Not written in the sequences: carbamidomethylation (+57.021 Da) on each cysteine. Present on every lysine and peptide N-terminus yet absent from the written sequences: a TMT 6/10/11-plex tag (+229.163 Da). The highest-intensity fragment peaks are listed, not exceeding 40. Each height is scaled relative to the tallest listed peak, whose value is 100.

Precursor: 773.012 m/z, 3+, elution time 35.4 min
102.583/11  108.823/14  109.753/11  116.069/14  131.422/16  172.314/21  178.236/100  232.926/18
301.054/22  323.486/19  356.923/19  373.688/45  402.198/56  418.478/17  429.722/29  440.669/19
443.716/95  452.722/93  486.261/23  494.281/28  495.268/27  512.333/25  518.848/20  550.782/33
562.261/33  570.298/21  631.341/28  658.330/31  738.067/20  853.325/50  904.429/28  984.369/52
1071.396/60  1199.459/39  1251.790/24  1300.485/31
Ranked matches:
1. TYHDGTITQSMMCGESNR - confident, 99%
Modifications: only the fixed ones
Chemical formula: C90[13C]4H150N27[15N]O34S3
Cleavages seen: 11 of 17
Protein match: Complement factor D (MPP2, A0ABI8A755)
Peak assignments: b4++ (373.69), b5++ (402.20), b6-H2O++ (443.72), b6++ (452.72), b2 (494.28), b8-H2O++ (550.78), y5 (562.26), b3 (631.34), b10-H2O++ (658.33), y7 (853.33), b6 (904.43), y8 (984.37), y9 (1071.40), y10 (1199.46), y11 (1300.49)

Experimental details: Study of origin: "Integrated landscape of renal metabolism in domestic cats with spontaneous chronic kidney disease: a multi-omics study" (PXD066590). Sampled organism(s): Felis catus. The sample: material: kidney medulla. Proteolytic enzyme: trypsin. Data acquired on Orbitrap Fusion Lumos.